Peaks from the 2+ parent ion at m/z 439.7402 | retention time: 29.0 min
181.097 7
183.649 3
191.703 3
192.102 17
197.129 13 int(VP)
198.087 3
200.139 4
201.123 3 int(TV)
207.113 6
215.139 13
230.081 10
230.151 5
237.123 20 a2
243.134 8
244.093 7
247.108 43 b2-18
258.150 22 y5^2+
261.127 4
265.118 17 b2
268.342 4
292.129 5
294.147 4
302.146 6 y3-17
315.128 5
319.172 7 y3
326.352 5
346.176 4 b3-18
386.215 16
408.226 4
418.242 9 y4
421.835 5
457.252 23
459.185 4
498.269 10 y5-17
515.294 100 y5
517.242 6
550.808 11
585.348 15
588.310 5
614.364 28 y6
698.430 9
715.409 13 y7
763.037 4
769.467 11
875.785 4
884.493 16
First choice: YTVPVSGR
Estimated probability: 99%
Modifications: none; Elemental formula: C39H63N11O12; Theoretical neutral mass: 877.4658 Da; Share of listed intensity explained: 55%; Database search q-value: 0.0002; Protein: Methyltransferase type 12 (CT1637, Q8KBZ3); Protein positions: 6-13; Taxon: Chlorobaculum tepidum; Measured neutral mass: 877.466 Da

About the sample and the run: This sample is of Chlorobaculum tepidum TLS origin. Conditions of this sample: material: extracellular sulfur globules; time: 40 hours post incubation. The digestion used trypsin. The fragments were produced by HCD.